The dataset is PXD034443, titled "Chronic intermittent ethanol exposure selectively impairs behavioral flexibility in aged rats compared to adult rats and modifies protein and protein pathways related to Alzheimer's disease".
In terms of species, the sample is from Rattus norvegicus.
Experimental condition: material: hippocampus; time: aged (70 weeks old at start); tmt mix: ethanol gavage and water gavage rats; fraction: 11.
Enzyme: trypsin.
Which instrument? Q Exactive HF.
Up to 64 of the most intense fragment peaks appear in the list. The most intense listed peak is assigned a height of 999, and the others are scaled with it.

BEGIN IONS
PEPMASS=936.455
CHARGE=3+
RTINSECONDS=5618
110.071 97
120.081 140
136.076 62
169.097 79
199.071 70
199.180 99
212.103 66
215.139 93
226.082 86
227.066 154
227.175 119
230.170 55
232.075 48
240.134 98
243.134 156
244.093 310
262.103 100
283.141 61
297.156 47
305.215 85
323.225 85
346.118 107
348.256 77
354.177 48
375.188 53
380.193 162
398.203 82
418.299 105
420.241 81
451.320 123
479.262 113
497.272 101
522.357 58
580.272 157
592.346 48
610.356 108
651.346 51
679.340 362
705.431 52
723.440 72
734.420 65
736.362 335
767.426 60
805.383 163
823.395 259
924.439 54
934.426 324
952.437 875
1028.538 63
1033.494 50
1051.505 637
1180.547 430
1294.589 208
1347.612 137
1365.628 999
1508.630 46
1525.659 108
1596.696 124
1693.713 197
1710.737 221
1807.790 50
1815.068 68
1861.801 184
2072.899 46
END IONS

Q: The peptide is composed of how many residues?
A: It contains 24 residues.

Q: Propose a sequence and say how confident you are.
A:
#1 [+304.2071]-DC[+57.0215]VGSEVENAC[+57.0215]ANPAAGTVILLEN, 99%

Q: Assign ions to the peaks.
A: 169.097 [int PA], 199.180 [int IL-CO], 212.103 [int NP], 215.139 [int LE-CO], 227.175 [int IL], 232.075 [int AC[+57.0215]], 240.134 [int PAA], 243.134 [int LE], 244.093 [y2-H2O], 262.103 [y2], 283.141 [int ANP], 297.156 [int PAAG], 305.215 [tag ion], 346.118 [int NAC[+57.0215]], 354.177 [int ANPA], 375.188 [y3], 398.203 [int PAAGT], 420.241 [b1], 497.272 [int PAAGTV], 580.272 [b2], 651.346 [a3], 679.340 [b3], 736.362 [b4], 805.383 [b5-H2O], 823.395 [b5], 924.439 [a6], 934.426 [b6-H2O], 952.437 [b6], 1033.494 [b7-H2O], 1051.505 [b7], 1180.547 [b8], 1294.589 [b9], 1347.612 [b10-H2O], 1365.628 [b10], 1508.630 [b11-NH3], 1525.659 [b11], 1596.696 [b12], 1693.713 [b13-NH3], 1710.737 [b13], 1807.790 [b14], 1861.801 [b15-NH3]

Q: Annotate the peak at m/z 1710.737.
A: The peak at m/z 1710.737 is b13: the first 13 residues (DCVGSEVENACAN), charge 1+.

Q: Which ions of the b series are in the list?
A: b1, b2, b3, b4, b5, b6, b7, b8, b9, b10, b11, b12, b13 and b14.

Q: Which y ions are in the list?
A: y2 and y3.